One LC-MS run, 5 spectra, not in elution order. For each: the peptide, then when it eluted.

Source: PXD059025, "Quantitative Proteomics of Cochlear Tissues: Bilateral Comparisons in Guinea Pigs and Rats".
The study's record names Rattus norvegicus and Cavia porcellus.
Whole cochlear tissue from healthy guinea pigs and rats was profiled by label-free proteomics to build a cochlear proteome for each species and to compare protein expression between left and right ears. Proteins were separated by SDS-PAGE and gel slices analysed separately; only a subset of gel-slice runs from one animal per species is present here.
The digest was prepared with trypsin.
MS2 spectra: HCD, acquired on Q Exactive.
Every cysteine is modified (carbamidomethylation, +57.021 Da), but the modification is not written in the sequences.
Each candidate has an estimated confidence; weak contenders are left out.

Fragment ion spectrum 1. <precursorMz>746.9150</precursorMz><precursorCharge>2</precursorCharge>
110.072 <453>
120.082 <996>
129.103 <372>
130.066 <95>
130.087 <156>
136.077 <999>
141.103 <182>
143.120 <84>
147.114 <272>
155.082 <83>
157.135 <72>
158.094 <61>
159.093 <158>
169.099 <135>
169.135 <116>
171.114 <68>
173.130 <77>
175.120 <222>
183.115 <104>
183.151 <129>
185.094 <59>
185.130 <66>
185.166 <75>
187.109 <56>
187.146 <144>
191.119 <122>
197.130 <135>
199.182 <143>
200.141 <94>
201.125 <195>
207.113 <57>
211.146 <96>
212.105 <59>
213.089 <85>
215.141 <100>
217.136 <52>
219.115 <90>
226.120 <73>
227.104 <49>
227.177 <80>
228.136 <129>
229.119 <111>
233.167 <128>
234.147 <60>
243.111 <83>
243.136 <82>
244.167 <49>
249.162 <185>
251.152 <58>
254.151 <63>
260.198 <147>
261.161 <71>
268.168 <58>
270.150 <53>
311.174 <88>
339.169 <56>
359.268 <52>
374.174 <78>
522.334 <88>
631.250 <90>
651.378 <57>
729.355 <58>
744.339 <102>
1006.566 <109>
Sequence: (-17.03)-QVYIGNALEYVLK
Chance of being right: 99%
Peaks accounted for: y(1) = 147.11; y(2) = 260.20; y(3) = 359.27; y(4) = 522.33; y(5) = 651.38; y(9) = 1006.57; b(3) = 374.17; b(7) = 729.36; y(1)-18 = 129.10; y(1)-17 = 130.09; a(2) = 183.12; int. GNA = 243.11; imm. Y = 136.08
tR = 48.3 min

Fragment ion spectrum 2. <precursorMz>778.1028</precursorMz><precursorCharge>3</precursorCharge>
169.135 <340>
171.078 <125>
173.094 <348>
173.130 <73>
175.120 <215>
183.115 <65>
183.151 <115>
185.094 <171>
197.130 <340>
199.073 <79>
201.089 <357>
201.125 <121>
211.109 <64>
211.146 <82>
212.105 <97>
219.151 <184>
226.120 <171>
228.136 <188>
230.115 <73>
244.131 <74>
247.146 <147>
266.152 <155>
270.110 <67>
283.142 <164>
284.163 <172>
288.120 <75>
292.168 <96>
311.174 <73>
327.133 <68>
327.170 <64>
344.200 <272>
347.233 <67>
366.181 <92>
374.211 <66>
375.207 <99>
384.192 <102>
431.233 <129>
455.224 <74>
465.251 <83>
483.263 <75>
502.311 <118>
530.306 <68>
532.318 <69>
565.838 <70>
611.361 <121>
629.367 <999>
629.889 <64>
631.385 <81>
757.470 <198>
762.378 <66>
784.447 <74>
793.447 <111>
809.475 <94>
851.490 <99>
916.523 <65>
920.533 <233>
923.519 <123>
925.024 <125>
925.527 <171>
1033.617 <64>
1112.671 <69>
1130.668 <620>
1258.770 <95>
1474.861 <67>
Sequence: AESPVFVQTDKPIYKPGQTVK
Chance of being right: 99%
Peaks accounted for: y(3) = 347.23; y(5) = 532.32; y(6) = 629.37; y(7) = 757.47; y(8) = 920.53; y(9) = 1033.62; y(10) = 1130.67; y(10)^2+ = 565.84; y(11) = 1258.77; y(11)^2+ = 629.89; y(13) = 1474.86; y(15)^2+ = 851.49; y(16)^2+ = 925.02; b(2) = 201.09; b(3) = 288.12; y(6)-18 = 611.36; y(10)-18 = 1112.67; y(14)-17^2+ = 793.45; y(16)-17^2+ = 916.52; b(3)-18 = 270.11; a(2) = 173.09; int. PV-28 = 169.14; int. TV-28 = 173.13; int. TV-18 = 183.12; int. PI-28 = 183.15; int. SP = 185.09; int. PV = 197.13; int. TV = 201.13; int. PI = 211.15; int. QT-18 = 212.11; int. VF-28 = 219.15; int. VQ = 228.14; int. QT = 230.12; int. DK = 244.13; int. VF = 247.15; int. SPV-18 = 266.15; int. PGQ = 283.14; int. SPV = 284.16; int. YK = 292.17; int. PVF = 344.20; int. PIY = 374.21; int. FVQ = 375.21; int. PGQT = 384.19; int. SPVF = 431.23; int. PGQTV = 483.26; int. KPIY = 502.31; y(16)^2+ iso1 = 925.53
tR = 28.6 min

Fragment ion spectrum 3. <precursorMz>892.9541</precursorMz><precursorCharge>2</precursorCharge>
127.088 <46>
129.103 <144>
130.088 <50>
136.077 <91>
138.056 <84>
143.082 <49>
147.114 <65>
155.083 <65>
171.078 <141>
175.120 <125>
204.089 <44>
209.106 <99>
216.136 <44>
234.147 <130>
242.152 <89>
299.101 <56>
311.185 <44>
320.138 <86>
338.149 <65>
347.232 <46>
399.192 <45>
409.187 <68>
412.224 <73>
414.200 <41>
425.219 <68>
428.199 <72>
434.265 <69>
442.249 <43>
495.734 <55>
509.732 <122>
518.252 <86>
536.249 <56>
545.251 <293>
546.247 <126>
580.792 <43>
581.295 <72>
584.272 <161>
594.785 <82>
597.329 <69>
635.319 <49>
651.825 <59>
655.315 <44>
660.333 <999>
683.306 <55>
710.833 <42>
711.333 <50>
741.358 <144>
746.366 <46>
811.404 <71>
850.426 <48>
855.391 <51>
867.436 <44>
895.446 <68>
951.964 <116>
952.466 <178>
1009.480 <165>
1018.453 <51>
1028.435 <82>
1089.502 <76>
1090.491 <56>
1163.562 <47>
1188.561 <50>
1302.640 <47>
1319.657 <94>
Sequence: HAEAHHTAYAVYSLSK
Chance of being right: 99%
Peaks accounted for: y(1) = 147.11; y(2) = 234.15; y(3) = 347.23; y(4) = 434.27; y(5) = 597.33; b(2) = 209.11; b(3) = 338.15; b(4) = 409.19; b(5) = 546.25; b(6) = 683.31; b(8) = 855.39; b(8)^2+ = 428.20; b(9) = 1018.45; b(9)^2+ = 509.73; b(10) = 1089.50; b(10)^2+ = 545.25; b(11) = 1188.56; b(11)^2+ = 594.79; y(1)-18 = 129.10; y(1)-17 = 130.09; y(2)-18 = 216.14; b(3)-18 = 320.14; b(10)-18^2+ = 536.25; b(13)-18^2+ = 710.83; a(5) = 518.25; a(6) = 655.32; imm. Y = 136.08; b(13)-18^2+ iso1 = 711.33
tR = 21.6 min

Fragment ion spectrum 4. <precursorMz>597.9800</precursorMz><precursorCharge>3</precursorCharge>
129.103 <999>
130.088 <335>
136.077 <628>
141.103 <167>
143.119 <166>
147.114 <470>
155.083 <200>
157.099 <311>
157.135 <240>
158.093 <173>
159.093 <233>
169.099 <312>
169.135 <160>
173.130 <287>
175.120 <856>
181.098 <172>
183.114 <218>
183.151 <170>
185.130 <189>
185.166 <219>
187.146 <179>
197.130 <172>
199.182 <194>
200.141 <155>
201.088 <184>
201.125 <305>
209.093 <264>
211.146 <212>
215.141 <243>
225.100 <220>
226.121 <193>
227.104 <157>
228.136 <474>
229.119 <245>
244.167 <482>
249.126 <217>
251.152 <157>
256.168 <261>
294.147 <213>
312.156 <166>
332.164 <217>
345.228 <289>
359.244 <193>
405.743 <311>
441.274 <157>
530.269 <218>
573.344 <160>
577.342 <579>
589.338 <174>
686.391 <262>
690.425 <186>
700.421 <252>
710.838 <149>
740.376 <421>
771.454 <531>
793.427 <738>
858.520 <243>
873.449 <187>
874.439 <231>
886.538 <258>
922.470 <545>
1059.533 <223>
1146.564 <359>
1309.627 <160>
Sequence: VGVVQYSHEGTFEAIR
Chance of being right: 98%
Peaks accounted for: y(1) = 175.12; y(3) = 359.24; y(7) = 793.43; y(8) = 922.47; y(9) = 1059.53; y(9)^2+ = 530.27; y(10) = 1146.56; y(11) = 1309.63; b(2) = 157.10; b(3) = 256.17; y(1)-17 = 158.09; y(12)-17^2+ = 710.84; a(2) = 129.10; imm. Y = 136.08
tR = 29.6 min

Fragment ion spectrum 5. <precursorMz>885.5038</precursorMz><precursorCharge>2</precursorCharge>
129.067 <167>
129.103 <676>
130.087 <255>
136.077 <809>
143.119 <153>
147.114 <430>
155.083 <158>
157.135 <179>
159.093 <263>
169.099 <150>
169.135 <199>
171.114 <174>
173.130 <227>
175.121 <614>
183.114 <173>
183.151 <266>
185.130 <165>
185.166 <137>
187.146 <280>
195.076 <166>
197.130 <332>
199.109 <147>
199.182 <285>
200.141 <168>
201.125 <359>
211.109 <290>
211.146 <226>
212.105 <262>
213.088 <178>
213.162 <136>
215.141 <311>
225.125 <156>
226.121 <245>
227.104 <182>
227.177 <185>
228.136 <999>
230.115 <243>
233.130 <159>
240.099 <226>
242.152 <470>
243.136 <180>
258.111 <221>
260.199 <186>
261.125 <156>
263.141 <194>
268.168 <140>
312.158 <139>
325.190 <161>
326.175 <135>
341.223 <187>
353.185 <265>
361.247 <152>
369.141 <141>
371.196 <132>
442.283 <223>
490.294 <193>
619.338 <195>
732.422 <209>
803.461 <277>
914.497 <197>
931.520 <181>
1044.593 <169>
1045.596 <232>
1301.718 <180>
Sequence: VQLQEQLQALEETLK
Chance of being right: 99%
Peaks accounted for: y(1) = 147.11; y(2) = 260.20; y(3) = 361.25; y(4) = 490.29; y(5) = 619.34; y(6) = 732.42; y(7) = 803.46; y(8) = 931.52; y(9) = 1044.59; y(11) = 1301.72; b(2) = 228.14; b(3) = 341.22; y(1)-18 = 129.10; y(1)-17 = 130.09; y(8)-17 = 914.50; b(2)-17 = 211.11; a(2) = 200.14; int. LQE-18 = 353.19; int. LQE = 371.20
tR = 42.9 min